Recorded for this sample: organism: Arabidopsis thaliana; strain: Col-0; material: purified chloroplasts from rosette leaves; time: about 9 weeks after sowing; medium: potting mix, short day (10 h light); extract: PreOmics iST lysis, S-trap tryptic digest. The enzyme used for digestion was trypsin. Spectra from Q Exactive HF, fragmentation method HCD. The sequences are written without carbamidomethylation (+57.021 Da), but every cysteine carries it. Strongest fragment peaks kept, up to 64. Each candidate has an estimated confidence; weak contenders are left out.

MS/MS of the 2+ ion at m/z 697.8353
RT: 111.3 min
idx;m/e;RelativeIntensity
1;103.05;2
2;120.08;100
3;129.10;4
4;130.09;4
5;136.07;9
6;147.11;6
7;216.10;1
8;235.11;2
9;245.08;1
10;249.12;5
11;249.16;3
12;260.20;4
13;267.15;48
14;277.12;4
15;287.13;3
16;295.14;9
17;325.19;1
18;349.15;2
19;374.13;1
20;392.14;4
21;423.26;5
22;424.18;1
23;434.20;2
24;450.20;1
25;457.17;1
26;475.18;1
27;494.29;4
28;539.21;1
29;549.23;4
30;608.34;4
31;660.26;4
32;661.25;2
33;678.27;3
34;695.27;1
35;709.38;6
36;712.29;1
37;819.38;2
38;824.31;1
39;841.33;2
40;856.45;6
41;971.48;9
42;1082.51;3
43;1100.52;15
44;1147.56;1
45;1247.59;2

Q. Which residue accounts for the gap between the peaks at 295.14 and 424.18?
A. The separation is 129.04, consistent with glutamate (E) at residue mass 129.04.

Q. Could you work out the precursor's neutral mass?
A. The m/z less the proton mass (1.00728), all multiplied by 2, is 1393.656 Da.

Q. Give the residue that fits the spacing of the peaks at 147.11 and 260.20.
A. Gap: 113.09 | Match: leucine or isoleucine (L/I) | Residue mass: 113.08

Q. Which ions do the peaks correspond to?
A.
- 120.08: imm. F
- 267.15: a2
- 1100.52: y9
- 971.48: y8
- 295.14: b2
- 136.07: imm. Y
- 709.38: y6
- 856.45: y7
- 147.11: y1
- 423.26: y3
- 249.12: int FT
- 494.29: y4
- 130.09: y1-NH3
- 260.20: y2
- 608.34: y5
- 129.10: y1-H2O
- 277.12: int FE
- 392.14: int FED
- 1082.51: y9-H2O
- 287.13: int TNA
- 1247.59: y10
- 349.15: int NAY
- 235.11: int AY
- 434.20: int FTNA
- 539.21: b4
- 450.20: int TNAY
- 245.08: int ED
- 216.10: int TN
- 374.13: int FED-H2O
- 424.18: b3

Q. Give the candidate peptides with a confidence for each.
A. FFEDFTNAYIK
Estimated probability: 99%

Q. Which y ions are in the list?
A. y1, y2, y3, y4, y5, y6, y7, y8, y9 and y10.